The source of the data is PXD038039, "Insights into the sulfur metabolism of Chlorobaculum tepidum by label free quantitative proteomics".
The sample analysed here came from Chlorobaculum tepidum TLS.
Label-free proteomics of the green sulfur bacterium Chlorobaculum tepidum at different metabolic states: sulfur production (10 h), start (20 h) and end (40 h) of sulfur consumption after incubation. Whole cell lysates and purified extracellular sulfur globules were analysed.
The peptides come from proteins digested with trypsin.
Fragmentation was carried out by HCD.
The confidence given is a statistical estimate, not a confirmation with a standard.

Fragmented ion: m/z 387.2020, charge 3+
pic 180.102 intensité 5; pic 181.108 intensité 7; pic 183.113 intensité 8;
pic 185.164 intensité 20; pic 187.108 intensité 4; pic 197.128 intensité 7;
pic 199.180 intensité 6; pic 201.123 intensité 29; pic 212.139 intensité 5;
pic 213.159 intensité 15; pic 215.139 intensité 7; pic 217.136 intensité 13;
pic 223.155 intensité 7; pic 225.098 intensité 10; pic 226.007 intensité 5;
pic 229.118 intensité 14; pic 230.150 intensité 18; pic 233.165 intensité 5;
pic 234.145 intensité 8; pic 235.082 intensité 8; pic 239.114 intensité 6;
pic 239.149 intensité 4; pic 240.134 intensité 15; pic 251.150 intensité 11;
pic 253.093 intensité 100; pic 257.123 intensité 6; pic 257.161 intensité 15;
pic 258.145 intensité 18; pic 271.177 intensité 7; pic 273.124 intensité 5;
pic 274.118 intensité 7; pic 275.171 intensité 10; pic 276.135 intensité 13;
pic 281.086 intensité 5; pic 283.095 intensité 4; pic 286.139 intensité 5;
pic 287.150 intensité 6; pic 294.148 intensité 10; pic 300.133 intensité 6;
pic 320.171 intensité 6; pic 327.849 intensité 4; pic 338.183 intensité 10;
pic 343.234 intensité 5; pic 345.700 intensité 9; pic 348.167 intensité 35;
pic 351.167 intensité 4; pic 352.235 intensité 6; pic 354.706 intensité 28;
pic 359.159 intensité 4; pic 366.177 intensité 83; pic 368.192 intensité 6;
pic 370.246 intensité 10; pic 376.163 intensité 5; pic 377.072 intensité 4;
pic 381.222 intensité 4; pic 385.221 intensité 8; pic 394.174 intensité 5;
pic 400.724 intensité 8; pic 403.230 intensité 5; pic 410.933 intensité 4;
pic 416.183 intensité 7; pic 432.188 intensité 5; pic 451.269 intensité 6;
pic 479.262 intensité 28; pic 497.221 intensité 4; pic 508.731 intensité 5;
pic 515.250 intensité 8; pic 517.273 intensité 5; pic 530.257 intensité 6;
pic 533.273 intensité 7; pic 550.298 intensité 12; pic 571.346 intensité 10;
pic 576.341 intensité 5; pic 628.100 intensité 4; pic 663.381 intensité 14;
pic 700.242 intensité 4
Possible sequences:
- MLDHLFQQK - 90%
Modifications: none; Error: -1.2 ppm; Bonds covered: 5 of 8; Protein's organism: Chlorobaculum tepidum; Order taken from the database: M1-D3, Q8-K9
Peak annotations:
m/z 217.14: a2
m/z 257.16: y2-H2O
m/z 258.15: y2-NH3
m/z 275.17: y2
m/z 385.22: y3-H2O
m/z 400.72: y6(2+)
m/z 403.23: y3
m/z 497.22: b4
m/z 533.27: y4-NH3
m/z 550.30: y4
m/z 663.38: y5